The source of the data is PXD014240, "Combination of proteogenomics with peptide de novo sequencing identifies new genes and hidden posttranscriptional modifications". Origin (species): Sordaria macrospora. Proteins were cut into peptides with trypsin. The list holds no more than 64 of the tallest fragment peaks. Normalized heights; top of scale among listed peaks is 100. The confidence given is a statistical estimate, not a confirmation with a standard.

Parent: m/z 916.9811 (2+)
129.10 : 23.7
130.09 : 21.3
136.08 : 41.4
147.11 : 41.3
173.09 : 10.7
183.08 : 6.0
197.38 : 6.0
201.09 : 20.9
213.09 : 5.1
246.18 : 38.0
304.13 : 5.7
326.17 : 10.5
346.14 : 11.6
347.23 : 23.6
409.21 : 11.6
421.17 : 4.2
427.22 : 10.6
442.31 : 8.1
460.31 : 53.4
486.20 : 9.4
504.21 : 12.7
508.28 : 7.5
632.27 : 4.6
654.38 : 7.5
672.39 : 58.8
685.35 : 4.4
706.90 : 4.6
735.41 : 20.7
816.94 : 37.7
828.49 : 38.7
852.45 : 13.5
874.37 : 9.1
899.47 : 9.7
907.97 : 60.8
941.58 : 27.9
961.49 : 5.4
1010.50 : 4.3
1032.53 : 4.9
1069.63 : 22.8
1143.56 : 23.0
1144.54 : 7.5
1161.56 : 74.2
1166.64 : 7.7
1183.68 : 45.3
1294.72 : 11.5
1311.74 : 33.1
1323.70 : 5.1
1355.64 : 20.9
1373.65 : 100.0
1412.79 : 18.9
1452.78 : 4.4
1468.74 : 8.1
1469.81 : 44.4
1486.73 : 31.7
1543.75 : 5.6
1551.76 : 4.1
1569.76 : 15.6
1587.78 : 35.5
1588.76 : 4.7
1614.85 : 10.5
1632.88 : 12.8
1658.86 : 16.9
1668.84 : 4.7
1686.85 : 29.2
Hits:
  EAYGTQNQLRPDLTVK | 99%
Mods: none | Elemental formula: C79H129N23O27 | Theoretical neutral mass: 1831.9428 Da | Precursor mass error: +2.6 ppm | Bonds covered: 14 of 15 | Source protein: assimilatory sulfite reductase (NADPH) (SMACR_00661, A0A8S8ZWQ2) | Species: Sordaria macrospora | Observed mass: 1831.948 Da
Fragment matches:
129.10  y1-H2O
130.09  y1-NH3
136.08  imm Y
147.11  y1
173.09  a2
183.08  b2-H2O
201.09  b2
213.09  internal-PD
246.18  y2
326.17  internal-PDL
346.14  b3-H2O
347.23  y3
421.17  b4
427.22  internal-PDLT
442.31  y4-H2O
460.31  y4
504.21  b5-H2O
632.27  b6-H2O
654.38  y6-H2O
672.39  y6
706.90  y12++
735.41  y13++
816.94  y14++
828.49  y7
852.45  y15++
874.37  b8-H2O
907.97  precursor-H2O++
941.58  y8
1069.63  y9
1143.56  b10-H2O
1144.54  b10-NH3
1161.56  b10
1183.68  y10
1294.72  y11-NH3
1311.74  y11
1355.64  b12-H2O
1373.65  b12
1412.79  y12
1452.78  y13-NH3
1469.81  y13
1486.73  b13
1569.76  b14-H2O
1587.78  b14
1614.85  y14-H2O
1632.88  y14
1658.86  a15
1668.84  b15-H2O
1686.85  b15